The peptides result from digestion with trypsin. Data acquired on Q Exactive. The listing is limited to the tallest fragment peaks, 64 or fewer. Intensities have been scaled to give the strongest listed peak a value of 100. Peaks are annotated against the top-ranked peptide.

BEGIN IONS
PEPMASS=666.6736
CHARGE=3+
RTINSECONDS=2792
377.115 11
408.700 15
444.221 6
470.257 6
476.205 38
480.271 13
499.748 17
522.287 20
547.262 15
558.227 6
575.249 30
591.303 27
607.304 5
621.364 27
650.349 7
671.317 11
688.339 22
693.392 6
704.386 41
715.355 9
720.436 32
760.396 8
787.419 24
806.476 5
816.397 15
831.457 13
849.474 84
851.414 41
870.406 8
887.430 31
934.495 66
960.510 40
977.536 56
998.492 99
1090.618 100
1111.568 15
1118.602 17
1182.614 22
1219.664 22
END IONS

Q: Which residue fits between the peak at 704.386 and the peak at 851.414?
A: Between the peaks lies a gap of 147.028, matching methionine (M) with oxidation, for which the residue mass is 147.035.

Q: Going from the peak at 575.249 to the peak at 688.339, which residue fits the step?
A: Delta = 113.090; match: leucine or isoleucine (L/I) (residue mass 113.084).

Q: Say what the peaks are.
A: 591.303 (y5) | 704.386 (y6 +L) | 851.414 (y7 +M(+15.99)) | 998.492 (y8 +F) | 499.748 (y8^2) | 1111.568 (y9 +I) | 1182.614 (y10 +A) | 575.249 (b5) | 688.339 (b6 +I) | 816.397 (b7 +Q) | 887.430 (b8 +A) | 787.419 (y7-CH4SO) | 934.495 (y8-CH4SO) | 558.227 (b5-NH3) | 671.317 (b6-NH3) | 870.406 (b8-NH3) | 377.115 (internal-DNM(+15.99))

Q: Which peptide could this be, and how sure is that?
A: VDNM(+15.99)VIQAIFM(+15.99)LDTLDK
Reliability: very strong
Probably co-isolated: LELQEVVDFLK, charge 2, m/z 666.88; its peaks: 621.364 (y5) | 720.436 (y6) | 849.474 (y7) | 977.536 (y8) | 1090.618 (y9) | 1219.664 (y10)